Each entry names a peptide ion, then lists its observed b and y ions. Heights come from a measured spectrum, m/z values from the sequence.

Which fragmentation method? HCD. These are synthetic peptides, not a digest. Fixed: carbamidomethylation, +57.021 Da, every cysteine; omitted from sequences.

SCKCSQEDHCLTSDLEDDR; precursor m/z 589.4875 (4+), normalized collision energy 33
[175.119, 0.250](y_1) [248.070, 0.170](b_2)
[290.146, 0.600](y_2) [324.153, 0.060](y_5^2)
[376.165, 0.030](b_3) [405.173, 0.560](y_3)
[431.487, 0.080](b_10^3) [469.181, 0.020](b_11^3)
[502.864, 0.050](b_12^3) [534.215, 1.000](y_4)
[536.196, 0.070](b_4) [566.711, 0.080](b_9^2)
[623.228, 0.020](b_5) [646.726, 0.230](b_10^2)
[689.268, 0.120](b_17^3) [703.268, 0.170](b_11^2)
[738.307, 0.020](y_12^2) [751.286, 0.020](b_6)
[753.792, 0.100](b_12^2) [762.326, 0.150](y_6)
[797.308, 0.040](b_13^2) [849.358, 0.140](y_7)
[854.822, 0.490](b_14^2) [880.329, 0.020](b_7)
[911.364, 0.020](b_15^2) [950.406, 0.040](y_8)
[995.356, 0.030](b_8) [1132.415, 0.040](b_9)

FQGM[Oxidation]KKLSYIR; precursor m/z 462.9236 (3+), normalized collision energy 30
[175.119, 0.320](y_1) [276.134, 0.080](b_2)
[288.203, 0.070](y_2) [326.195, 0.050](y_5^2)
[333.156, 0.040](b_3) [390.242, 0.040](y_6^2)
[425.236, 0.050](b_7^2) [451.266, 0.190](y_3)
[454.290, 0.180](y_7^2) [527.807, 0.150](y_8^2)
[538.298, 0.620](y_4) [556.318, 1.000](y_9^2)
[651.382, 0.430](y_5) [736.381, 0.030](b_6)
[779.477, 0.240](y_6) [907.572, 0.080](y_7)

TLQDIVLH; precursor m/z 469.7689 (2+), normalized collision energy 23
[156.077, 0.090](y_1) [215.139, 0.460](b_2)
[269.161, 0.110](y_2) [343.198, 0.050](b_3)
[362.703, 0.220](y_6^2) [368.229, 0.090](y_3)
[419.245, 0.100](y_7^2) [458.225, 0.030](b_4)
[481.313, 0.070](y_4) [571.309, 0.010](b_5)
[596.340, 0.310](y_5) [670.377, 0.010](b_6)
[724.399, 1.000](y_6) [837.483, 0.030](y_7)

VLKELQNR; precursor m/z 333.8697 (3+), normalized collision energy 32
[175.119, 0.190](y_1) [213.160, 0.010](b_2)
[289.162, 0.130](y_2) [394.225, 0.140](y_6^2)
[417.220, 0.170](y_3) [470.297, 0.020](b_4)
[530.305, 0.480](y_4) [659.347, 1.000](y_5)
[787.442, 0.120](y_6)

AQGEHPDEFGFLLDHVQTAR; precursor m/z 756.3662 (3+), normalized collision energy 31
[175.119, 0.270](y_1) [200.103, 0.250](b_2)
[246.156, 0.080](y_2) [257.124, 0.110](b_3)
[347.204, 0.160](y_3) [356.198, 0.550](y_6^2)
[386.167, 0.090](b_4) [413.712, 0.250](y_7^2)
[470.254, 0.270](y_8^2) [475.262, 0.610](y_4)
[523.226, 0.610](b_5) [526.796, 0.190](y_9^2)
[534.723, 0.040](b_10^2) [574.331, 0.610](y_5)
[608.257, 0.070](b_11^2) [628.841, 0.080](y_11^2)
[664.799, 0.030](b_12^2) [702.375, 0.110](y_12^2)
[711.390, 0.850](y_6) [735.306, 0.070](b_7)
[766.896, 0.120](y_13^2) [824.410, 0.130](y_14^2)
[826.417, 1.000](y_7) [847.384, 0.150](b_15^2)
[872.936, 0.940](y_15^2) [896.918, 0.050](b_16^2)
[939.501, 0.750](y_8) [941.466, 0.180](y_16^2)
[1011.417, 0.110](b_9) [1034.498, 0.220](y_18^2)
[1052.585, 0.270](y_9) [1068.438, 0.390](b_10)
[1215.506, 0.430](b_11) [1256.675, 0.120](y_11)
[1328.591, 0.230](b_12) [1403.743, 0.080](y_12)
[1441.675, 0.050](b_13) [1556.702, 0.130](b_14)
[1647.812, 0.030](y_14)

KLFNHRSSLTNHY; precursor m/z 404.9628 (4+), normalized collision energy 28
[182.081, 0.489](y_1) [217.095, 0.023](y_3^2)
[242.186, 0.034](b_2) [266.157, 0.045](b_6^3)
[267.619, 0.159](y_4^2) [295.168, 0.034](b_7^3)
[319.140, 0.511](y_2) [324.179, 0.159](b_8^3)
[361.873, 0.034](b_9^3) [372.184, 0.239](y_9^3)
[389.255, 0.057](b_3) [395.556, 0.034](b_10^3)
[410.199, 0.045](y_10^3) [433.183, 0.545](y_3)
[433.570, 0.011](b_11^3) [442.248, 0.034](b_7^2)
[459.222, 0.341](y_11^3) [479.257, 0.057](b_12^3)
[485.764, 0.545](b_8^2) [489.244, 0.205](y_8^2)
[496.916, 0.909](y_12^3) [534.231, 1.000](y_4)
[542.307, 0.239](b_9^2) [557.773, 0.205](y_9^2)
[592.830, 0.080](b_10^2) [614.794, 0.250](y_10^2)
[647.315, 0.080](y_5) [649.852, 0.330](b_11^2)
[688.329, 0.114](y_11^2) [734.347, 0.023](y_6)
[821.379, 0.023](y_7)